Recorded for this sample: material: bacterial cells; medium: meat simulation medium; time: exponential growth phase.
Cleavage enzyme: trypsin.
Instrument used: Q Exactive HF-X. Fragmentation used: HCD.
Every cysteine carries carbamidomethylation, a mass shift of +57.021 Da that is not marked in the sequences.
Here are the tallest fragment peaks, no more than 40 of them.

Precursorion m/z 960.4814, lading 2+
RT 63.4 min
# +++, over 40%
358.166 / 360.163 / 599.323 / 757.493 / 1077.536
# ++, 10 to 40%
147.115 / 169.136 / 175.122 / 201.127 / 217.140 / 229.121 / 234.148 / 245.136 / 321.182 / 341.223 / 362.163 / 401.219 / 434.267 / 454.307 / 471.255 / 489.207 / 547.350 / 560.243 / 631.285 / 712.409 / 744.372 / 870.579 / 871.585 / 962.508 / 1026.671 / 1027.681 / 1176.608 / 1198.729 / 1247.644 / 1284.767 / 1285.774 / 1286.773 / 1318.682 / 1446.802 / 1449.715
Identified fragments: 175.122 -> y1 +R; 401.219 -> y3 +PE; 599.323 -> y5 +PT; 712.409 -> y6 +I; 962.508 -> y8 +SY; 1077.536 -> y9 +D; 1176.608 -> y10 +V; 1247.644 -> y11 +A; 1318.682 -> y12 +A; 1449.715 -> y13 +M; 229.121 -> b2 +ID; 358.166 -> b3 +E; 471.255 -> b4 +L; 744.372 -> b7 +MAA; 201.127 -> a2; 489.207 -> int. DELM
Interpretation: IDELMAAVDSYIPTPER
Certainty: 90%
Share of listed intensity explained: 49%; Cleavages seen: 12 of 16; Protein: Elongation factor Tu (tuf, A0A1D2KGU1); Position in protein: 189-205; Taxon: Brochothrix thermosphacta; Neutral mass: 1918.948 Da
Another precursor seems to contribute: IMDLCSGNGVIPLLLSSK (2+, m/z 959.03): 147.115 -> y1; 234.148 -> y2; 245.136 -> b2; 321.182 -> y3; 360.163 -> b3; 434.267 -> y4; 547.350 -> y5; 757.493 -> y7; 870.579 -> y8; 1026.671 -> y10; 1284.767 -> y13